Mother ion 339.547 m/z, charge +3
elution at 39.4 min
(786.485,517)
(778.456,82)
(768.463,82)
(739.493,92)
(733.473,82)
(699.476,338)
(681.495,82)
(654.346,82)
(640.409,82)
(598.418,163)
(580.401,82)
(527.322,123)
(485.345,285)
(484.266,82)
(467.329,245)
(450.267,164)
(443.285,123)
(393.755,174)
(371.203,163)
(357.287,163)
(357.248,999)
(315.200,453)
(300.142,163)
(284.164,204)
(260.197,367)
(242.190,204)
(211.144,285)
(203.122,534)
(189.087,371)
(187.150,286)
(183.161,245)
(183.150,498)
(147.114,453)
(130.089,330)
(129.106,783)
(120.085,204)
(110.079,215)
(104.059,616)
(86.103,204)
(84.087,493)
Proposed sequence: MVSTLKPLK (confidence 0.99)
Mods: none
Theoretical neutral mass: 1015.6100 Da
Explained intensity: 35%
Backbone bonds with an ion: 8 of 8
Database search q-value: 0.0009
Neutral mass: 1015.619 Da
Order not shown by the fragments: none
Fragment assignments: 357.248 [y(3)], 203.122 [a(2)], 147.114 [y(1)], 260.197 [y(2)], 699.476 [y(6)], 130.089 [y(1)-NH3], 485.345 [y(4)], 393.755 [y(7) 2+], 300.142 [b(3)-H2O], 598.418 [y(5)], 443.285 [y(8) 2+]

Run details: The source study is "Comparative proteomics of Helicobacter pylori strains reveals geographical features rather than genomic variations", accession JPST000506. Experimental condition: organism: Helicobacter pylori. The sample was digested using trypsin.